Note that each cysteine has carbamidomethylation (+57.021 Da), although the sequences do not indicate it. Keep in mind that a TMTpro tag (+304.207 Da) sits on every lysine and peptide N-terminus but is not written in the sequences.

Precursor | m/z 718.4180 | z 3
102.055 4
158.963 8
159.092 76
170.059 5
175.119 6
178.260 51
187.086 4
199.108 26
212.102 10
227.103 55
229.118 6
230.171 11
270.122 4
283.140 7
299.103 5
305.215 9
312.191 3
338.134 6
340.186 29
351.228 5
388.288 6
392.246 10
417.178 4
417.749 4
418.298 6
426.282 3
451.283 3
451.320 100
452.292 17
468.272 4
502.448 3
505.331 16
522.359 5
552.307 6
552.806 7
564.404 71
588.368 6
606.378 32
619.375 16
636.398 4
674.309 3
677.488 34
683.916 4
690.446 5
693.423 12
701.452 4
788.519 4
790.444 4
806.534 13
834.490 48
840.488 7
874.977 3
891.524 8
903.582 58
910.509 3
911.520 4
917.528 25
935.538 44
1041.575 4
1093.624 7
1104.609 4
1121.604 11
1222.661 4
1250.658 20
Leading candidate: SLTLDTWEPELLK - confident
Modified residues: only the fixed ones | Monoisotopic mass: 2152.2277 Da | Precursor mass error: +2.1 ppm | Source protein: Arf-GAP with coiled-coil, ANK repeat and PH domain-containing protein 2 (Acap2, Q6ZQK5) | Taxon: Mus musculus | Measured neutral mass: 2152.232 Da | Order not fixed by the main ion series: L4-D5, W7-E8
Peak labels:
y1	451.320
y2	564.404
y3	677.488
y4	806.534
y5	903.582
y5^2	452.292
b1	392.246
b2	505.331
b3	606.378
b5	834.490
b6	935.538
b8	1250.658
y4-18	788.519
b3-18	588.368
b4-18	701.452
b6-18	917.528
a8	1222.661
EP-28 internal	199.108
EP internal	227.103
LD internal	229.118
PEL internal	340.186
TWE internal	417.178
imm. E	102.055
imm. W	159.092
cleaved tag	305.215

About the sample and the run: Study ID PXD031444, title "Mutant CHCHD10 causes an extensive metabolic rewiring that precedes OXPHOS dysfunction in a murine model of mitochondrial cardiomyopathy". The sample is from Mus musculus. Proteins were subjected to digestion with trypsin. Fragmentation: HCD; instrument: Orbitrap Fusion Lumos.